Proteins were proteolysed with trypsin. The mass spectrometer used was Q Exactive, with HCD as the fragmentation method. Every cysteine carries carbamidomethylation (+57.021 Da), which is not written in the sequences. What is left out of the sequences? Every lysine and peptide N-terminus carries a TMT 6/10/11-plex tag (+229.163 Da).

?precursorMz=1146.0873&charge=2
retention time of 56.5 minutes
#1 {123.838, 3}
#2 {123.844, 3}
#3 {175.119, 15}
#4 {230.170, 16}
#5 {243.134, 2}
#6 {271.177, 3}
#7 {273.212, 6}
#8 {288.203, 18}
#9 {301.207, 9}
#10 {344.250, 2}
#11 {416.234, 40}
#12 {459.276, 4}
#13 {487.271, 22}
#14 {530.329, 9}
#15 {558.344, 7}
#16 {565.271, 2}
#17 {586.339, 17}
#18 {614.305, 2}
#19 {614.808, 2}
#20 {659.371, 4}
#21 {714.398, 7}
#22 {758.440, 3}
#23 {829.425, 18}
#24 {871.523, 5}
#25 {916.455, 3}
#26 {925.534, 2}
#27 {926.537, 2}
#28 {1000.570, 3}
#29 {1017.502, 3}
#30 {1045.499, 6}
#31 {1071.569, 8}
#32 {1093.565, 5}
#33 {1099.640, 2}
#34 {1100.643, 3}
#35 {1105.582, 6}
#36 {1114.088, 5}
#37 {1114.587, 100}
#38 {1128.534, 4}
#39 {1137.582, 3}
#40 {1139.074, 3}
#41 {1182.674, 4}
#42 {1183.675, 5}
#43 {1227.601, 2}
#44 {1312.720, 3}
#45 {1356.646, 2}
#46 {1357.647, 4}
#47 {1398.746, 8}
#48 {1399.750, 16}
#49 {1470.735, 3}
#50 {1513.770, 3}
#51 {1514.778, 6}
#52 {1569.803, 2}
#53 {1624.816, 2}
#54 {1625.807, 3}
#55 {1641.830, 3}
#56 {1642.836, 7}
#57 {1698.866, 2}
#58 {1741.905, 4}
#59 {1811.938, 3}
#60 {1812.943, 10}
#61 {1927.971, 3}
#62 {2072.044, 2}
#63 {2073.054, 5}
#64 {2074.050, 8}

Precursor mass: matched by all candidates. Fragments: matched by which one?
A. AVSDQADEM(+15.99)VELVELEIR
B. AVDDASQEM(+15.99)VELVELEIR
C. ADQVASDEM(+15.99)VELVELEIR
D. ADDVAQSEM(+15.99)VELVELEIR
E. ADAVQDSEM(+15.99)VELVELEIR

Option E.

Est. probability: 0.99
Fragment matches: 175.12: y1, 288.20: y2, 530.33: y4, 659.37: y5, 758.44: y6, 871.52: y7, 1000.57: y8, 1099.64: y9, 301.21: b1, 416.23: b2, 487.27: b3, 586.34: b4, 714.40: b5, 829.43: b6, 916.46: b7, 1045.50: b8, 271.18: y2-NH3, 1182.67: y10-CH4SO, 1398.75: y12-CH4SO, 1513.77: y13-CH4SO, 1641.83: y14-CH4SO, 1811.94: y16-CH4SO, 1128.53: b9-CH4SO, 1227.60: b10-CH4SO, 1356.65: b11-CH4SO, 273.21: a1, 459.28: a3, 558.34: a4, 1017.50: a8, 1114.09: parent-CH4SO^2+, 243.13: internal EL, 230.17: whole tag, 1100.64: y9 M+1, 1183.68: y10-CH4SO M+1, 1357.65: b11-CH4SO M+1, 1514.78: y13-CH4SO M+1